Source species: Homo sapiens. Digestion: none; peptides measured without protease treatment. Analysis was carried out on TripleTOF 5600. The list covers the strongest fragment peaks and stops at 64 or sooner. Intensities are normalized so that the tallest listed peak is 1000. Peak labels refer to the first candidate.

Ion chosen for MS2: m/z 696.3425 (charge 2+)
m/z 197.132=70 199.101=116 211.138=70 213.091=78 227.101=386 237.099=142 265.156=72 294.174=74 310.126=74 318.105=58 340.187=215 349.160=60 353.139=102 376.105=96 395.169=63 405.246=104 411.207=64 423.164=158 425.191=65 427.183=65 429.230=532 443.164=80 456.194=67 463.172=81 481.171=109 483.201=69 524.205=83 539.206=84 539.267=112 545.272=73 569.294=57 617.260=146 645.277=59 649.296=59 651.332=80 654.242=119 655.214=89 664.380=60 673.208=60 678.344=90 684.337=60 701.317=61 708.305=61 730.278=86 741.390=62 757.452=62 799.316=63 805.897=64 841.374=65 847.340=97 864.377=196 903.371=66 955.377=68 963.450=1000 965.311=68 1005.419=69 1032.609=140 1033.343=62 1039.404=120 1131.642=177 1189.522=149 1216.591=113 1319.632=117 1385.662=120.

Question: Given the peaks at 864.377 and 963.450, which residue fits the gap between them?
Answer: The separation is 99.073, consistent with valine (V) at residue mass 99.068.

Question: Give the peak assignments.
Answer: [(429.23, "y4"), (213.09, "b2 +DP"), (539.21, "b5 +NPD"), (654.24, "b6 +D"), (864.38, "b8 +PL"), (963.45, "b9 +V"), (1189.52, "b11 +PE"), (847.34, "b8-NH3"), (340.19, "int. PEI")]

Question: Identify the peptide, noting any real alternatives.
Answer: DPNPDDPLVPEIA - 99%